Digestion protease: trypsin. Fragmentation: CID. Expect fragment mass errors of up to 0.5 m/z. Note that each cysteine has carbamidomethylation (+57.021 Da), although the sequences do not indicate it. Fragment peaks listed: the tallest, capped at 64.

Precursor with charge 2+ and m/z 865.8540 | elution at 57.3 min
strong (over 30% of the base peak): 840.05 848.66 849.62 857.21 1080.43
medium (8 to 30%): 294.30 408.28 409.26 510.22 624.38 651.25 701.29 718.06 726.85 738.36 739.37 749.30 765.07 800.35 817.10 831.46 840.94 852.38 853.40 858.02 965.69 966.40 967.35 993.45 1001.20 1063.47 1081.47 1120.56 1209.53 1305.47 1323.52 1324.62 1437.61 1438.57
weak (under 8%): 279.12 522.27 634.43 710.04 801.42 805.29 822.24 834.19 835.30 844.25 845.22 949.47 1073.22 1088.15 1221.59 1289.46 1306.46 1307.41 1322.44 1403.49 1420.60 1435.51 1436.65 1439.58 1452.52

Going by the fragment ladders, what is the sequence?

A precursor at m/z 865.8540 with charge 2+ means a neutral mass of 1729.693 Da.

y series read C-terminus first; origin at water plus a proton (19.018):
y2 294.30: +275.28 = a gap consistent with C(+57.02) + D, or F + K/Q, or K/Q + M(+15.99)
y3 409.26: +114.96 = D
y4 510.22: +100.96 = T
y5 624.38: +114.16 = N
y6 738.36: +113.98 = N
y7 852.38: +114.02 = N
y8 966.40: +114.02 = N
y9 1080.43: +114.03 = N
y10 1209.53: +129.10 = E
y11 1323.52: +113.99 = N
y12 1452.52: +129.00 = E
Going from the last y ion to the whole peptide (MH+): 278.18 = a gap consistent with D + Y, or F + M, or M + M(+15.99)

The b series goes from the N-terminus, and its starting value is a proton (1.007):
b2 279.12: +278.11 = a gap consistent with D + Y, or F + M, or M + M(+15.99)
b3 408.28: +129.16 = E
b4 522.27: +113.99 = N
b5 651.25: +128.98 = E
b 993.45: +342.20 = a gap consistent with R + W
b 1221.59: +228.14 = a gap consistent with D + L/I, or E + V, or M + P, or N + N
b 1322.44: +100.85 = T
b 1437.61: +115.17 = D
Final b -> MH+ less water: 275.08 = a gap consistent with C(+57.02) + D, or F + K/Q, or K/Q + M(+15.99)

From these steps alone: [278.11]ENENNNNNTD[275.28].

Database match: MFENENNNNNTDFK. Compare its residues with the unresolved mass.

MF accounts for the 278.11 gap (calc. 278.109).
FK accounts for the 275.28 gap (calc. 275.163).
Total: 1729.700 Da calculated, 1729.693 Da from the precursor.

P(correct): 0.99
Annotation: 294.30 is y2; 409.26 is y3; 510.22 is y4; 624.38 is y5; 738.36 is y6; 852.38 is y7; 966.40 is y8; 1080.43 is y9; 1209.53 is y10; 1323.52 is y11; 1452.52 is y12; 726.85 is y12^2; 800.35 is y13^2; 279.12 is b2; 408.28 is b3; 522.27 is b4; 651.25 is b5; 993.45 is b8; 1221.59 is b10; 1322.44 is b11; 1437.61 is b12; 949.47 is y8-NH3; 1063.47 is y9-NH3; 1435.51 is y12-NH3; 1305.47 is b11-NH3; 1420.60 is b12-NH3; 857.21 is p-H2O^2; 739.37 is y6 isotope; 853.40 is y7 isotope; 967.35 is y8 isotope; 1081.47 is y9 isotope; 1324.62 is y11 isotope; 1436.65 is y12-NH3 isotope; 1438.57 is b12 isotope